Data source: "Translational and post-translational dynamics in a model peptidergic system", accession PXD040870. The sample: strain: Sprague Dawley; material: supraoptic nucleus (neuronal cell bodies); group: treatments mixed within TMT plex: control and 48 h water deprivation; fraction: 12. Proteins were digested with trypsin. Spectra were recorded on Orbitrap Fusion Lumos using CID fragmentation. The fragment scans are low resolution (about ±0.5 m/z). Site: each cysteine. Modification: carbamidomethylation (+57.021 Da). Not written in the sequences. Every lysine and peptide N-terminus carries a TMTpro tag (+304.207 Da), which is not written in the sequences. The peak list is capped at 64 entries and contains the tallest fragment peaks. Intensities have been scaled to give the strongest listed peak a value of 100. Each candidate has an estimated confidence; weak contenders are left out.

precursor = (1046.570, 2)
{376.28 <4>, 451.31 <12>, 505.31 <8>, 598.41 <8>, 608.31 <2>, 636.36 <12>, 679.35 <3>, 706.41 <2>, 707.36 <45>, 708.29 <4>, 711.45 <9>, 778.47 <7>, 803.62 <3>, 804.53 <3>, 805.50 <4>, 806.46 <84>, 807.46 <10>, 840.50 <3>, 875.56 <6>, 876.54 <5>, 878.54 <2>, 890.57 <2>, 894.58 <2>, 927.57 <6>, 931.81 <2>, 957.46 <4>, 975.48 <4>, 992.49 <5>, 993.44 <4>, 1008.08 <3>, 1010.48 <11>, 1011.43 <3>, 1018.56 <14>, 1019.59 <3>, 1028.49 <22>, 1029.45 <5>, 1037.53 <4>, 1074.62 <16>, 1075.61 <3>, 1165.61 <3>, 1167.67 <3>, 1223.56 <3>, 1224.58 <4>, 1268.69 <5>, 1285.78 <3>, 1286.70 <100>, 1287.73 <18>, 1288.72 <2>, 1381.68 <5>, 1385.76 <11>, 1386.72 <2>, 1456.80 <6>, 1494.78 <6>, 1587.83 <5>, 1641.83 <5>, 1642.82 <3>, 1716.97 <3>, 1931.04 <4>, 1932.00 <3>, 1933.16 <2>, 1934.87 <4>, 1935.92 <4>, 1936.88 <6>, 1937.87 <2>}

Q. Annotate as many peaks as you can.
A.
y8+	1286.70
b5+	806.46
b4+	707.36
y8+ iso1	1287.73
y6+	1074.62
b7+	1018.56
b3+	636.36
y1+	451.31
y9+	1385.76
b5+ iso1	807.46
y3+	711.45
b2+	505.31
y2+	598.41
a5+	778.47
b11+	1494.78
y10+	1456.80
a6+	875.56
y5+	927.57
b12+	1641.83
b10+	1381.68
y11+	1587.83
y8-H2O+	1268.69
b4+ iso1	708.29
b1+	376.28
parent-H2O++	1037.53
a9+	1224.58
b7+ iso1	1019.59
y12+	1716.97
y4+	840.50
b8+	1165.61
y6+ iso1	1075.61
b12+ iso1	1642.82
a4+	679.35
y9+ iso1	1386.72
a3+	608.31

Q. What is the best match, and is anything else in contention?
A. AEMAVPDFSELFK (very high, 99%)

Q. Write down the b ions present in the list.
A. b1, b2, b3, b4, b5, b7, b8, b10, b11 and b12.